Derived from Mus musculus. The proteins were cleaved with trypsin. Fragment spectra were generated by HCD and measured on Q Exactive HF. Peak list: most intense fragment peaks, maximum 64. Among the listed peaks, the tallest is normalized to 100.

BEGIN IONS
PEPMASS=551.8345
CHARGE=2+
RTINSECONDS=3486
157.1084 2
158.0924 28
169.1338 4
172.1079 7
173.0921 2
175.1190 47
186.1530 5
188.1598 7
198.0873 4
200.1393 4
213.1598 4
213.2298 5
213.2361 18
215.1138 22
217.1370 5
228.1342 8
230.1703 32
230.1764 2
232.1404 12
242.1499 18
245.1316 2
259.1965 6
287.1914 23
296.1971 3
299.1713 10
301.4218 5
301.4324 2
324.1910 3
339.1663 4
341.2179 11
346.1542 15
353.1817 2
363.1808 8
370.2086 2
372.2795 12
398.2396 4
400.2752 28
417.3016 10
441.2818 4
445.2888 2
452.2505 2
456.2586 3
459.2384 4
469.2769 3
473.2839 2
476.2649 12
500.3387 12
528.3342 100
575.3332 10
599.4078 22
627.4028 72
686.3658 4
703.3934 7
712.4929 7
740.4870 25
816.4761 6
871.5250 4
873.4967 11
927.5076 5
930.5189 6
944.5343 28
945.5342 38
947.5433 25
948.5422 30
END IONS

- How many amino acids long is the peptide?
  Number of residues: 8.

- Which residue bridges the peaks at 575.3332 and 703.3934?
  Gap of 128.0602 observed, consistent with residue mass 128.0586 for glutamine (Q).

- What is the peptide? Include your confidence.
  1. [TMT6plex]-GLQVLMGR, near certain, 99%

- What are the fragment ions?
  y1-H2O = 157.1084, y1-NH3 = 158.0924, y1 = 175.1190, internal QV-CO = 200.1393, internal VL = 213.1598, y2-NH3 = 215.1138, internal LM-CO = 217.1370, internal QV = 228.1342, intact tag = 230.1703, y2 = 232.1404, internal LQ = 242.1499, internal LM = 245.1316, a1 = 259.1965, b1 = 287.1914, internal LQV = 341.2179, y3-NH3 = 346.1542, y3 = 363.1808, a2 = 372.2795, b2 = 400.2752, y4-NH3 = 459.2384, y4 = 476.2649, a3 = 500.3387, b3 = 528.3342, y5 = 575.3332, a4 = 599.4078, b4 = 627.4028, y6-NH3 = 686.3658, y6 = 703.3934, a5 = 712.4929, b5 = 740.4870, y7 = 816.4761, b6 = 871.5250

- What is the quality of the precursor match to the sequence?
  The theoretical value, m/z 551.8338, yields a relative error of +1.2 ppm.

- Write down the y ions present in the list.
  y1, y2, y3, y4, y5, y6 and y7.

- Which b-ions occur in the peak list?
  b1, b2, b3, b4, b5 and b6.

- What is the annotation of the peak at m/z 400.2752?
  m/z 400.2752 represents b2, namely the first 2 residues (GL), charge 1+.